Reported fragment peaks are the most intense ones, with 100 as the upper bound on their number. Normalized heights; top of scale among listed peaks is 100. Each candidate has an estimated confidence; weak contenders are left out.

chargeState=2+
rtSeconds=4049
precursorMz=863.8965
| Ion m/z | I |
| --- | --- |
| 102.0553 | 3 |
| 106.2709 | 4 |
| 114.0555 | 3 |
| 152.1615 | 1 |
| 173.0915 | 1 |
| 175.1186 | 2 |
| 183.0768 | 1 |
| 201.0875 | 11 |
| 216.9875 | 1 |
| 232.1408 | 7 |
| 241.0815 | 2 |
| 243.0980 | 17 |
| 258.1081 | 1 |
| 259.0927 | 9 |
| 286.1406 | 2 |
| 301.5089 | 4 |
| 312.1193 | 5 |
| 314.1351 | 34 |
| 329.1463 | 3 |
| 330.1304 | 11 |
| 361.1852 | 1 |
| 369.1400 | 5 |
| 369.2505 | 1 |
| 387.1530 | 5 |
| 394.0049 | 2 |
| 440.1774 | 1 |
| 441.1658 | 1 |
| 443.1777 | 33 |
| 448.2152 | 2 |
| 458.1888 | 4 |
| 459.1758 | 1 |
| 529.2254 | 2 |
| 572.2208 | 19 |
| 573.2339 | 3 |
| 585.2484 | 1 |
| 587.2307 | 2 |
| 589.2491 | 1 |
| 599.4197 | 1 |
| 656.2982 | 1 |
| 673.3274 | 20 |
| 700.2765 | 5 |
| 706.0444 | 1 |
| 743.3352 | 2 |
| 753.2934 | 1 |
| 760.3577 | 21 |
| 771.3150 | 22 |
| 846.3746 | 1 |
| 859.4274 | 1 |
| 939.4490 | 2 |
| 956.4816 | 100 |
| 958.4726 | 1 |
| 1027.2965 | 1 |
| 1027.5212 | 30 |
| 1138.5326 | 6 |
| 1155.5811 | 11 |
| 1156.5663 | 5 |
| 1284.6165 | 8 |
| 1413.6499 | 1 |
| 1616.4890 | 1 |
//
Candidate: [Acetyl]-AEAEEQAPVSPQSEGR
Confidence: secure, 99%
Molecular formula: C70H111N21O30 | Calculated monoisotopic mass: 1725.7806 Da | Matched intensity: 90% | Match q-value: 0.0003 | Protein match: Ubiquitin-like protein ATG12 (ATG12, A0A8V0Y262) | Position in protein: 2-17 | Order taken from the database: P11-Q12
Fragment matches: {"102.06": "E immonium", "114.06": "b1", "173.09": "int. EA-CO", "175.12": "y1", "183.08": "int. EA-H2O", "201.09": "int. EA", "232.14": "y2", "241.08": "int. EE-H2O", "243.10": "b2", "258.11": "int. EQ", "259.09": "int. EE", "286.14": "a3", "312.12": "int. EAE-H2O", "314.14": "b3", "329.15": "int. EQA", "330.13": "int. EAE", "361.19": "y3", "369.14": "int. EEQ-H2O", "387.15": "int. EEQ", "443.18": "b4", "448.22": "y4", "458.19": "int. AEEQ", "459.18": "int. EAEE", "572.22": "b5", "656.30": "y6-NH3", "673.33": "y6", "700.28": "b6", "743.34": "y7-NH3", "760.36": "y7", "771.32": "b7", "859.43": "y8", "939.45": "y9-NH3", "956.48": "y9", "1027.52": "y10", "1155.58": "y11", "1284.62": "y12", "1413.65": "y13"}

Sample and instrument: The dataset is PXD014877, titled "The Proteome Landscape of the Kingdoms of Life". Sample details: organism: Gallus gallus; fraction: high-pH fraction 7. The sample was digested using trypsin. Fragmentation: HCD; instrument: Q Exactive.